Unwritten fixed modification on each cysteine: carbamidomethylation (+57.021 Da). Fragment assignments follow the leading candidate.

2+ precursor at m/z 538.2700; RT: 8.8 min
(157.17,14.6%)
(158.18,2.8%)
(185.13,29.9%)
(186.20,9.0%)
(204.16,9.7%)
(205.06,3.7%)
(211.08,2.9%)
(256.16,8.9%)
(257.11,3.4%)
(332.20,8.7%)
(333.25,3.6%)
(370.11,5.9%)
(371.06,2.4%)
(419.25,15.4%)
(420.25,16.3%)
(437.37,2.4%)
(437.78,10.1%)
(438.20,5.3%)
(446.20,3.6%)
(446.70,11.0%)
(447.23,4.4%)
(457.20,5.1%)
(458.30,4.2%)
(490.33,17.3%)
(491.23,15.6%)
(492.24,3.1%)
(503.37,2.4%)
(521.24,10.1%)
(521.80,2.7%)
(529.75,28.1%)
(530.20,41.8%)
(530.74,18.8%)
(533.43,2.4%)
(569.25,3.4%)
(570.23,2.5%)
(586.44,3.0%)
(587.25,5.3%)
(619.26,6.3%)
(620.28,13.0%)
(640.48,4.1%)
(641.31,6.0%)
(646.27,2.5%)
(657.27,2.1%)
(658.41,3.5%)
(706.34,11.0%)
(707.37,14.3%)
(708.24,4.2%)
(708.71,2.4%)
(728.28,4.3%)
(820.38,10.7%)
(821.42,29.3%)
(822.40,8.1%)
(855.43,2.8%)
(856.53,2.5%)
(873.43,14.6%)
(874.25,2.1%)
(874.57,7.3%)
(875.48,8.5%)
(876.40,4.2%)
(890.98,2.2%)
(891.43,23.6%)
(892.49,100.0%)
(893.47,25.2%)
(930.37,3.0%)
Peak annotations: 204.16 (y(2) +GK), 332.20 (y(3) +Q), 419.25 (y(4) +S), 490.33 (y(5) +A), 619.26 (y(6) +E), 706.34 (y(7) +S), 820.38 (y(8) +N), 891.43 (y(9) +A), 446.70 (y(9) 2+), 185.13 (b(2) +AI), 256.16 (b(3) +A), 370.11 (b(4) +N), 457.20 (b(5) +S), 657.27 (b(7) +EA), 873.43 (y(9)-H2O), 569.25 (b(6)-NH3), 855.43 (b(9)-NH3), 157.17 (a(2)), 530.20 (parent-NH3 2+), 874.25 (y(9)-H2O isotope)
Peptide candidates:
1. AIANSEASQGK	very high, 99%
Formula: C43H74N14O18 | Calculated mass: 1074.5306 Da | Bonds covered: 8 of 10 | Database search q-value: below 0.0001 | Protein match: Fructose-bisphosphate aldolase (AB1Y20_009812, A0AB34K5M0) | Position in protein: 365-375 | Organism: Prymnesium parvum | Residues whose order the peaks leave open: A1-I2, G10-K11

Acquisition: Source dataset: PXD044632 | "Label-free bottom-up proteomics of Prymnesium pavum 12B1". Species of origin: Prymnesium parvum. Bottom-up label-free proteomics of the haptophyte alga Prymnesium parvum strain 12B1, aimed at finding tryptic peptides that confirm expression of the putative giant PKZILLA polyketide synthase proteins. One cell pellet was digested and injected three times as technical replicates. The sample: strain: 12B1; material: lyophilized cell pellet; extract: tryptic peptides (urea/SDS lysate). The digestion used trypsin. Instrument = Orbitrap Fusion; fragmentation = CID. Fragment tolerance: 0.5 m/z.